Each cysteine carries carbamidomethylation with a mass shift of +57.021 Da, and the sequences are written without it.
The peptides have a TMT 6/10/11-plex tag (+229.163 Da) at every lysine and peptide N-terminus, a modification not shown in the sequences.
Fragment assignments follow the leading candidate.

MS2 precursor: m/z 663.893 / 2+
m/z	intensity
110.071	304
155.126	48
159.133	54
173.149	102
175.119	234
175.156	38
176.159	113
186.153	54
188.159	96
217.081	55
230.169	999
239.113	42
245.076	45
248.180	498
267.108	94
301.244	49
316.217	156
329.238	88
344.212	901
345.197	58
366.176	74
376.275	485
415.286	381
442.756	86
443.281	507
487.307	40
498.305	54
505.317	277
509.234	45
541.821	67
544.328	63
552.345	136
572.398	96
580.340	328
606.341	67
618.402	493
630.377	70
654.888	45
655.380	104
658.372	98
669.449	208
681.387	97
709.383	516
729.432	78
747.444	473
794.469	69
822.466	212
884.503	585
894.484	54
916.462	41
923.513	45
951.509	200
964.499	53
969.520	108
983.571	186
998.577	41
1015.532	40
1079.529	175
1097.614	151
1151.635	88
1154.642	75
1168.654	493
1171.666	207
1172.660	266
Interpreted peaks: {"y1": 376.275, "y2": 505.317, "y3": 618.402, "y4": 747.444, "y5": 884.503, "y5 2+": 442.756, "y6": 983.571, "b1": 344.212, "b2": 443.281, "b3": 580.340, "b4": 709.383, "b5": 822.466, "b6": 951.509, "y2-H2O": 487.307, "y4-H2O": 729.432, "a1": 316.217, "a2": 415.286, "a3": 552.345, "a4": 681.387, "a5": 794.469, "a6": 923.513, "precursor-H2O 2+": 654.888, "precursor-NH3 2+": 655.380, "int(HE-CO)": 239.113, "int(HE)": 267.108, "int(VHE)": 366.176, "int(HELE)": 509.234, "immonium H": 110.071, "whole tag": 230.169}
Interpretation: NVHELEK (0.99)
Mods: only the fixed ones | Molecular formula: C53[13C]8H101N13[15N]2O17 | Calculated mass: 1325.7709 Da | Intensity explained: 66% | Protein: Myosin heavy chain, non-muscle (zip, Q99323) | Location: 1610-1616 | Taxon: Drosophila melanogaster | Observed mass: 1325.771 Da | Order not fixed by the main ion series: none

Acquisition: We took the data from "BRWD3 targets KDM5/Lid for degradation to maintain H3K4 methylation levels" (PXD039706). Source species: Drosophila melanogaster. Sample conditions: material: embryos; time: 18-24 h after egg laying; extract: anti-HA immunoprecipitation; mixed conditions: BRWD3-HA IP and Oregon-R control IP, 3 replicates each. Proteins were digested with trypsin. The measurements used Orbitrap Fusion as the mass spectrometer and HCD for fragmentation.